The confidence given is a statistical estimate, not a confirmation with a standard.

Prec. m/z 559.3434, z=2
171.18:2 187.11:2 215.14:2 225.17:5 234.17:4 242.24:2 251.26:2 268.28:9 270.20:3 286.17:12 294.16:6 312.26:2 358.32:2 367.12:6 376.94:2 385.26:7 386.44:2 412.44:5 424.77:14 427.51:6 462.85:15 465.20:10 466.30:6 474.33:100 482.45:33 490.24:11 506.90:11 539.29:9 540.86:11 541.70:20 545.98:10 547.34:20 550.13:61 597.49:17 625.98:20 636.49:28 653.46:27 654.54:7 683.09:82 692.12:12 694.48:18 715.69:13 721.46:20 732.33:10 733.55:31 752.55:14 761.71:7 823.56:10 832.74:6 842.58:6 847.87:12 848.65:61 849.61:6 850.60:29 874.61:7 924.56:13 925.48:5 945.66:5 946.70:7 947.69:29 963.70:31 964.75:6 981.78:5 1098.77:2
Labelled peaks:
268.28	y2 +IK[Label:13C(6)15N(2)]
482.45	y4 +TL
597.49	y5 +D
733.55	y6 +K[Label:13C(6)15N(2)]
848.65	y7 +D
424.77	y7²⁺
947.69	y8 +V
474.33	y8²⁺
171.18	b2 +GL
270.20	b3 +V
385.26	b4 +D
636.49	b6 +K[Label:13C(6)15N(2)]D
850.60	b8 +TL
963.70	b9 +I
251.26	y2-NH3
358.32	y6-H2O²⁺
945.66	b9-H2O
946.70	b9-NH3
242.24	a3
550.13	precursor-H2O²⁺
386.44	b4 13C
849.61	y7 13C
964.75	b9 13C
Possible peptides: {"GLVDK[Label:13C(6)15N(2)]DTLIK[Label:13C(6)15N(2)]": 0.99}
Mods: a heavy SILAC label on K5 and a heavy SILAC label on K10; Formula: C37[13C]12H88N8[15N]4O16; Calculated mass: 1116.6725 Da; Explained intensity: 51%; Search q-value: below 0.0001; Taxon: Staphylococcus aureus

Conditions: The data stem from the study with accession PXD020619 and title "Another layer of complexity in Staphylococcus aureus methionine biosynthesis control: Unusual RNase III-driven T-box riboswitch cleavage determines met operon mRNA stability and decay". Sample from Staphylococcus aureus subsp. aureus str. Newman. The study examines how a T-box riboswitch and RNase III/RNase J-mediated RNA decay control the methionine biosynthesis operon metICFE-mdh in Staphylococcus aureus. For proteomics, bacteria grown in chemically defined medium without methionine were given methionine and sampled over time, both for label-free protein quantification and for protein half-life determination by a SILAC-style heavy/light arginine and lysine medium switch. Enzyme: trypsin. Fragment tolerance: 0.5 m/z.